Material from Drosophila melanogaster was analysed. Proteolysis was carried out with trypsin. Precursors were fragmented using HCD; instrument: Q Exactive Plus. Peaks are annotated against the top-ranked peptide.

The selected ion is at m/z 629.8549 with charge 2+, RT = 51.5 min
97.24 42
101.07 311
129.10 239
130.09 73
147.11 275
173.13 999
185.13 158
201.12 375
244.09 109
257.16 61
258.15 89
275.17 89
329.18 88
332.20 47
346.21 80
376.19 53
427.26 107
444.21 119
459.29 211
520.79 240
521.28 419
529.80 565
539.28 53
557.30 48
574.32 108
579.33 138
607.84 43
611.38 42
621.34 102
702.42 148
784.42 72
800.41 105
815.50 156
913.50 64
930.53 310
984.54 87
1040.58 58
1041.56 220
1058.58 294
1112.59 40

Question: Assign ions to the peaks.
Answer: 147.11: y1 +K; 275.17: y2 +Q; 346.21: y3 +A; 459.29: y4 +L; 574.32: y5 +D; 702.42: y6 +K; 815.50: y7 +L; 930.53: y8 +D; 1058.58: y9 +Q; 529.80: y9++; 579.33: y10++ +V; 201.12: b2 +TV; 329.18: b3 +Q; 444.21: b4 +D; 557.30: b5 +L; 800.41: b7 +KD; 913.50: b8 +L; 984.54: b9 +A; 1112.59: b10 +Q; 129.10: y1-H2O; 130.09: y1-NH3; 257.16: y2-H2O; 258.15: y2-NH3; 1040.58: y9-H2O; 1041.56: y9-NH3; 520.79: y9-H2O++; 521.28: y9-NH3++; 539.28: b5-H2O; 173.13: a2; 621.34: parent-NH3++; 185.13: internal LA; 244.09: internal QD; 101.07: Q immonium

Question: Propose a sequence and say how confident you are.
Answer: {"TVQDLKDLAQK": "almost certain, 99%"}

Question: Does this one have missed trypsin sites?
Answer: Uncut after K6; total 1.

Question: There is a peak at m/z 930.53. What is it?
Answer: The ion observed at m/z 930.53 is y8. It represents the last 8 residues (DLKDLAQK), charge 1+.